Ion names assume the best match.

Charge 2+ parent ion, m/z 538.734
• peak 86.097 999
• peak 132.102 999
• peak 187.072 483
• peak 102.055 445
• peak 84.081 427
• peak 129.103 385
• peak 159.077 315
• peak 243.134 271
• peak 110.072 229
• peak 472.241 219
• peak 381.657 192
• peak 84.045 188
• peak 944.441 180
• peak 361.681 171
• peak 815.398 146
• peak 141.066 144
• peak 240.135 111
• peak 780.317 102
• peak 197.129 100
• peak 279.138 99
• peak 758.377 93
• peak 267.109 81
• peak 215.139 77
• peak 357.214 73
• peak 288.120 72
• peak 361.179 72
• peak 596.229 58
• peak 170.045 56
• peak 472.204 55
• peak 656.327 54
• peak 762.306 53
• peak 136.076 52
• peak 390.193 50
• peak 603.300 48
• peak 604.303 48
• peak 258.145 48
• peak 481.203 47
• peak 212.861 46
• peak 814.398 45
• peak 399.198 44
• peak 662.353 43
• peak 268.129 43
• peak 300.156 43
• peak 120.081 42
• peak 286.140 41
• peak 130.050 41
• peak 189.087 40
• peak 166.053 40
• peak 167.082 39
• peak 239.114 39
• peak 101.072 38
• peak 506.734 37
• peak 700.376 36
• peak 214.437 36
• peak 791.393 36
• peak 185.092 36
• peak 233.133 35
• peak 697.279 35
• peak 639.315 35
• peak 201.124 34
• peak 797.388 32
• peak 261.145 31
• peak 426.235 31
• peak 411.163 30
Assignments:
  132.102 y1 +L
  279.138 y2 +M[+15.9949]
  267.109 b2 +HE
  481.203 b4 +DV
  596.229 b5 +D
  697.279 b6 +T
  215.139 y2-CH4SO
  780.317 b7-H2O
  239.114 a2
  506.734 precursor-CH4SO²⁺
  84.045 immonium E-H2O
  86.097 immonium L/I
  102.055 immonium E
  110.072 immonium H
Potential peptides:
- HEDVDTTM[+15.9949]L, probability 0.99
Theoretical neutral mass: 1075.4492 Da; Bonds covered: 6 of 8; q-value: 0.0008; Species: Homo sapiens
Probably mixed in: KEVDPSTGEL, charge 2, m/z 537.77; its peaks: b2 258.145, y2 261.145, b3 357.214, b4 472.241, y6 603.300, b6 656.327, b8 814.398

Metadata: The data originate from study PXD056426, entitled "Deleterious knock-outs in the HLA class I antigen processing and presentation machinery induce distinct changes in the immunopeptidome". Source species: Homo sapiens. Experimental condition: strain: HAP1; material: cultured cells; extract: HLA class I immunopeptides (W6/32 immunoprecipitation). Protease treatment was omitted before the peptides were measured. The mass spectrometer used was Q Exactive HF, with HCD as the fragmentation method.